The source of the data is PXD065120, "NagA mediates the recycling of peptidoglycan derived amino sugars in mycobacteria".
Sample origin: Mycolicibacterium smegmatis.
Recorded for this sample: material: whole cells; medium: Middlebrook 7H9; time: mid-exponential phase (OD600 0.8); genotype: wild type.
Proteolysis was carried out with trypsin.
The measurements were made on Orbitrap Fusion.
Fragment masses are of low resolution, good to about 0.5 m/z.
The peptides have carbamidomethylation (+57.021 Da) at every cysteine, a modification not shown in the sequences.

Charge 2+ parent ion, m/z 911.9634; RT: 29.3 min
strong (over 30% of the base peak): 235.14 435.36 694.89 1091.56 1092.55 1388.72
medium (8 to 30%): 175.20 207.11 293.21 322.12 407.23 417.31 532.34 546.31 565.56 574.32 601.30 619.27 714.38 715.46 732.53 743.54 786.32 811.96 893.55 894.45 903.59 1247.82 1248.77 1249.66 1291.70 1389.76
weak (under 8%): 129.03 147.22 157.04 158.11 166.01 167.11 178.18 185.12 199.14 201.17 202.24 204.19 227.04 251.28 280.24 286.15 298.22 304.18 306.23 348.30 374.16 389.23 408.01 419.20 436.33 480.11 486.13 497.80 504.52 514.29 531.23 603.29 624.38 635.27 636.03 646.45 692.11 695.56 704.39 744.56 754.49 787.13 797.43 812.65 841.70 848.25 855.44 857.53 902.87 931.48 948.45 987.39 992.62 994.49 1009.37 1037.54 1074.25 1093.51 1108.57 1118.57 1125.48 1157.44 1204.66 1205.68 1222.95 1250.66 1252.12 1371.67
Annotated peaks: {"175.20": "y1", "374.16": "y3", "574.32": "y5", "786.32": "y7", "857.53": "y8", "994.49": "y9", "497.80": "y9²⁺", "1091.56": "y10", "546.31": "y10²⁺", "1204.66": "y11", "1291.70": "y12", "646.45": "y12²⁺", "1388.72": "y13", "694.89": "y13²⁺", "811.96": "y15²⁺", "855.44": "y16²⁺", "201.17": "b2", "298.22": "b3", "435.36": "b4", "532.34": "b5", "619.27": "b6", "732.53": "b7", "1037.54": "b10", "1249.66": "b12", "158.11": "y1-NH3", "286.15": "y2-NH3", "1371.67": "y13-NH3", "280.24": "b3-H2O", "417.31": "b4-H2O", "514.29": "b5-H2O", "601.30": "b6-H2O", "714.38": "b7-H2O", "948.45": "b9-H2O", "407.23": "a4", "704.39": "a7", "436.33": "b4 isotope", "787.13": "y7 isotope", "1092.55": "y10 isotope", "1205.68": "y11 isotope", "1250.66": "b12 isotope", "1389.76": "y13 isotope"}
Candidate: ISPHPSIPHAPDAEAQR
How sure: 99%
Formula: C79H123N25O25
Theoretical neutral mass: 1821.9122 Da
Precursor error: +0.0 ppm
Intensity explained: 59%
Bond coverage: 13 of 16
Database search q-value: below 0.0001
From protein: NAD-specific glutamate dehydrogenase (gdh, A0R1C2)
Protein's organism: Mycolicibacterium smegmatis
Order taken from the database: P11-D12, A13-E14, A15-Q16